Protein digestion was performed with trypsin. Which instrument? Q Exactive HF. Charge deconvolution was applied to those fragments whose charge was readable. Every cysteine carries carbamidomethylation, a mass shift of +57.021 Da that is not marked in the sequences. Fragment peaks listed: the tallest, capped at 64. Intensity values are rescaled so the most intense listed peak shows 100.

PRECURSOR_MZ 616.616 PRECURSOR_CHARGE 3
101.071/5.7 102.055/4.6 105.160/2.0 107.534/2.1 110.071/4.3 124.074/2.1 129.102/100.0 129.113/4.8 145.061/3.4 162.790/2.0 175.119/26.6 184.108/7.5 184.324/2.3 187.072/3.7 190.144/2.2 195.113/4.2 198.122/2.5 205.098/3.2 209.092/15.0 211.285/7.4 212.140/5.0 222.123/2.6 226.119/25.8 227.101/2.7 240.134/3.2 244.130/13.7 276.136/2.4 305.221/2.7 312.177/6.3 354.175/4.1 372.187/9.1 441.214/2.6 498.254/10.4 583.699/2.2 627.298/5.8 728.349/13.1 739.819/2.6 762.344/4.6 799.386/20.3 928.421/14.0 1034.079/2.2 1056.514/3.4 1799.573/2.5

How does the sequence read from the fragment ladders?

Precursor (3+) at m/z 616.616: neutral mass 1846.826 Da.

Reading from the C-terminal end, the y series starts at water plus a proton (19.018):
y1 175.119: +156.101 = R
y2 312.177: +137.058 = H
y3 498.254: +186.077 = W
y4 627.298: +129.044 = E
y5 728.349: +101.051 = T
y6 799.386: +71.037 = A
y7 928.421: +129.035 = E
y8 1056.514: +128.093 = K
Gap between the last y ion and the whole peptide (MH+): 791.32 = an unassigned stretch

From a start of one proton (1.007), the b ions read from the N-terminal end:
b2 244.130: +243.123 = perhaps D + K, or R + S (order unknown)
b3 372.187: +128.057 = Q

From b 372.187, y 1056.514 and the neutral mass: 420.14 = an unassigned stretch

These steps get as far as [243.123]Q[420.14]KEATEWHR, leaving the gaps open.

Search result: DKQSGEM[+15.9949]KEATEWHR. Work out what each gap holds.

243.123 = DK (calculated 243.122)
420.14 = SGEM[+15.9949] (calculated 420.131)
The peptide's calculated mass is 1846.827 Da.

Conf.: confident, 99%
Peak annotations: 175.119 [y1] | 312.177 [y2] | 498.254 [y3] | 627.298 [y4] | 728.349 [y5] | 799.386 [y6] | 928.421 [y7] | 1056.514 [y8] | 244.130 [b2] | 372.187 [b3] | 226.119 [b2-H2O] | 227.101 [b2-NH3] | 354.175 [b3-H2O] | 441.214 [b4-H2O] | 145.061 [int(SG)] | 187.072 [int(GE)] | 276.136 [int(M[+15.9949]K)] | 101.071 [Imm-Q] | 102.055 [Imm-E] | 110.071 [Imm-H] | 129.113 [Imm-R]